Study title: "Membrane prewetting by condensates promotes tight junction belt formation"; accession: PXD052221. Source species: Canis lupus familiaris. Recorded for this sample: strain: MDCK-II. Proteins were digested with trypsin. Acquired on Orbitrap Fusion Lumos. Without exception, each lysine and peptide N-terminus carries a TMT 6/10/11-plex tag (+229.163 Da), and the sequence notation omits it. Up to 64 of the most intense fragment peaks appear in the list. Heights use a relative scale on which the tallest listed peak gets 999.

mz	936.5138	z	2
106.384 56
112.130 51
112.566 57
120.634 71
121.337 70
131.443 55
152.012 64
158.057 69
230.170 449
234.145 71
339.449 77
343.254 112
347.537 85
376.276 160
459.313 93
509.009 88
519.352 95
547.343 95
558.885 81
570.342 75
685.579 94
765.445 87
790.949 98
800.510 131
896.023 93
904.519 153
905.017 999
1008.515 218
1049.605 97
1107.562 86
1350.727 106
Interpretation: LGFATSSDVIEM[Oxidation]K
Probability: 90%
Molecular formula: C77[13C]8H140N16[15N]2O26S
Bonds covered: 5 of 12
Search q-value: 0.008
Species: Canis lupus
Precursor neutral mass: 1871.013 Da
Fragment assignments: 230.170 is whole tag | 343.254 is b1 | 376.276 is y1 | 459.313 is y2-CH4SO | 519.352 is a3 | 547.343 is b3 | 765.445 is y4 | 800.510 is y5-CH4SO | 904.519 is prec-CH4SO++ | 1008.515 is b8